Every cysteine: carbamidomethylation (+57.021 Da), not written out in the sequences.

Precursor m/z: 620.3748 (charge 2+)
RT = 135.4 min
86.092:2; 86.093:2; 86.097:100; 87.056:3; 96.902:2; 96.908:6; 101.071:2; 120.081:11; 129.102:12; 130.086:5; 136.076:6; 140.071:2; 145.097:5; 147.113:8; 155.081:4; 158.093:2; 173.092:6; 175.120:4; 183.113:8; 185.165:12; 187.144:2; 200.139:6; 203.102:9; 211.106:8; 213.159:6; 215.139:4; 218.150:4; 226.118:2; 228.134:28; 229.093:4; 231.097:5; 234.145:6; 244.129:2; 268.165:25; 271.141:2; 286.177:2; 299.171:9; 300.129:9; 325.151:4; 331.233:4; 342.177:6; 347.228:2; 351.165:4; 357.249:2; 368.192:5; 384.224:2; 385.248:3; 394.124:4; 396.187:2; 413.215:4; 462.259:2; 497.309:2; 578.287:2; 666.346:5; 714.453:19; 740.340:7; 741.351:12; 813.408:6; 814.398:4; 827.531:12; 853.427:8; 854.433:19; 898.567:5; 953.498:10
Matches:
1. INNAIAQALLAK (99%)
Modified residues: none
Formula: C55H98N16O16
Error: +0.3 ppm
Share of listed intensity explained: 53%
Backbone bonds with an ion: 7 of 11
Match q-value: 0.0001
Identified fragments:
86.097,L/I immonium
228.134,b2
714.453,y7
827.531,y8
129.102,y1-H2O
299.171,int(NAI)
300.129,int(NNA)
211.106,b2-NH3
147.113,y1
200.139,a2
342.177,b3
898.567,y9
130.086,y1-NH3
325.151,b3-NH3
413.215,b4
218.150,y2
229.093,int(NN)
331.233,y3
87.056,N immonium
384.224,int(AIAQ)
396.187,b4-NH3
101.071,Q immonium
271.141,int(AQA)
Probable second peptide in the scan: ATLVIYDDLSK, charge 2, m/z 619.34; its peaks: b2 173.092, y2 234.145, b3 286.177, y3 347.228, y4 462.259, y6 740.340, y7 853.427

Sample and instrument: Experimental condition: organism: cyanobacterial consortium (Candidatus Phormidium alkaliphilum with heterotrophic bacteria); material: cell pellet; treatment: 13C-bicarbonate (2% 13C); setting: stirred photobioreactor, 16:8 h light:dark. enzyme=trypsin. Measured on Q Exactive (HCD).